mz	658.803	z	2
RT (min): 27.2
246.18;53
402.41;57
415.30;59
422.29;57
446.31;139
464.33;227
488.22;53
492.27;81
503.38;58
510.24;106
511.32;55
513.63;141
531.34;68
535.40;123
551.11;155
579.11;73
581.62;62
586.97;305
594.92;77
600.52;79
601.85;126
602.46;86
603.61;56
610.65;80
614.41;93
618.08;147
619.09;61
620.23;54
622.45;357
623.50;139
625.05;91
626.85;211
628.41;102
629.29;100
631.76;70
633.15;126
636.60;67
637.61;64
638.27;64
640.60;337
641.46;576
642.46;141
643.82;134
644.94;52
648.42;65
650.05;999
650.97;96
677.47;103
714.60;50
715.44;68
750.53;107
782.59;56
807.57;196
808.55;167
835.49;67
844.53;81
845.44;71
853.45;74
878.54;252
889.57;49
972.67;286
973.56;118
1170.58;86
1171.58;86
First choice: GSFM[Oxidation]AGQSAAM[Oxidation]VK, 99%
PTMs: oxidation on M4 and oxidation on M11
Intensity explained: 41%
Cleavages seen: 10 of 12
Taxon: Clostridioides difficile
Precursor neutral mass: 1315.591 Da
Order not shown by the fragments: G1-S2, A10-M11
Assignments:
246.18;53 y2
402.41;57 ?
415.30;59 ?
422.29;57 ?
446.31;139 y4-H2O
464.33;227 y4
488.22;53 ?
492.27;81 b5-H2O
503.38;58 ?
510.24;106 b5
511.32;55 ?
513.63;141 y10(2+)
531.34;68 ?
535.40;123 y5
551.11;155 ?
579.11;73 ?
581.62;62 ?
586.97;305 y11(2+)
594.92;77 ?
600.52;79 ?
601.85;126 ?
602.46;86 ?
603.61;56 ?
610.65;80 ?
614.41;93 ?
618.08;147 ?
619.09;61 ?
620.23;54 ?
622.45;357 y6
623.50;139 y6 iso1
625.05;91 ?
626.85;211 ?
628.41;102 ?
629.29;100 ?
631.76;70 ?
633.15;126 ?
636.60;67 ?
637.61;64 ?
638.27;64 ?
640.60;337 ?
641.46;576 ?
642.46;141 ?
643.82;134 ?
644.94;52 ?
648.42;65 ?
650.05;999 precursor-H2O(2+)
650.97;96 ?
677.47;103 ?
714.60;50 ?
715.44;68 ?
750.53;107 y7
782.59;56 ?
807.57;196 y8
808.55;167 ?
835.49;67 b9-H2O
844.53;81 ?
845.44;71 ?
853.45;74 b9
878.54;252 y9
889.57;49 ?
972.67;286 ?
973.56;118 ?
1170.58;86 b12
1171.58;86 ?

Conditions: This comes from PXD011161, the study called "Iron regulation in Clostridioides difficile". Origin (species): Clostridioides difficile 050-P50-2011. The study examines how Clostridioides difficile adapts to iron limitation and what role the ferric uptake regulator Fur plays, using transcriptomics, proteomics and metabolomics. Wild type and a fur mutant were grown in minimal medium with low (0.2 µM) or high (15 µM) iron and harvested in exponential phase. enzyme=trypsin. The mass spectrometer used was LTQ Orbitrap Elite, with CID as the fragmentation method. Fragment m/z values are accurate only to about 0.5.